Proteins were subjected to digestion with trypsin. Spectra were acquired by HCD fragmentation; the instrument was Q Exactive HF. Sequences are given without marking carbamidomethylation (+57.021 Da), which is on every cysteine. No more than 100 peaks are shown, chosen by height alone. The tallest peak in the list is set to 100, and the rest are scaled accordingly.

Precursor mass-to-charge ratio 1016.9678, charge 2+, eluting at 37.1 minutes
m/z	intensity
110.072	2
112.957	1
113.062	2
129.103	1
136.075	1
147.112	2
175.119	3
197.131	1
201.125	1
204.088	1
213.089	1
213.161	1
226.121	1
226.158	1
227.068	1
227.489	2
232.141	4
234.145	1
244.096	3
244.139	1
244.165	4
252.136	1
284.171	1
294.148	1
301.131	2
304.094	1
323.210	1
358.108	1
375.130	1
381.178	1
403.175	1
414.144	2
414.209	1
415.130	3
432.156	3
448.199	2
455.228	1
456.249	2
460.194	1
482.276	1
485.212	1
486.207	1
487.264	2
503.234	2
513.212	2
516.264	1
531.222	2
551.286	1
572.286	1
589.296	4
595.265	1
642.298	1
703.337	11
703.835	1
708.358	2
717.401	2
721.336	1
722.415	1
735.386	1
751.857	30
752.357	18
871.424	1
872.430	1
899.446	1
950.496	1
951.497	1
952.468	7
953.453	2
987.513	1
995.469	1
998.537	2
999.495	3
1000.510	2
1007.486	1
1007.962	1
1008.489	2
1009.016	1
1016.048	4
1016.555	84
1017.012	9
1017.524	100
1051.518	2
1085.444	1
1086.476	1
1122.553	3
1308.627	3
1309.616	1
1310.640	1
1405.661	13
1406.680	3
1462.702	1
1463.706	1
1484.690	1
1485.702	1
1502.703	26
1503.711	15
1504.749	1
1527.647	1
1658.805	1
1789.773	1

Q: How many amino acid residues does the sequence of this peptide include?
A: Its length is 19 residues.

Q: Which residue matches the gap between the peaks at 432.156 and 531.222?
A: A gap of 99.066 fits valine (V), residue mass 99.068.

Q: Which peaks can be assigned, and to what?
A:
ion	m/z
y1	175.12
internal VP	197.13
internal PQ	226.12
b2-NH3	227.07
b2	244.10
y2-H2O	244.14
internal PPG	252.14
b3-NH3	358.11
b3	375.13
internal PPGE	381.18
b4-H2O	414.14
b4-NH3	415.13
b4	432.16
y4	487.26
a5	503.23
b5-H2O	513.21
b5	531.22
internal PPGEAV	551.29
y13 2+	703.34
y13 2+ iso1	703.84
y6	735.39
y14 2+	751.86
y14 2+ iso1	752.36
parent-H2O 2+	1007.96
y9	1051.52
y10	1122.55
y12	1308.63
y13	1405.66
y14-H2O	1484.69
y14-H2O iso1	1485.70
y14	1502.70
y14 iso1	1503.71
y16	1658.81

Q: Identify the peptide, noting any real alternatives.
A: QDMGVPPGEAVGCFTPQSR
Certainty: very strong, 99%

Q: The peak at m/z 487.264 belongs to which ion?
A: At m/z 487.264: y4, corresponding to the last 4 residues (PQSR), charge 1+.

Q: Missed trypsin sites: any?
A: No.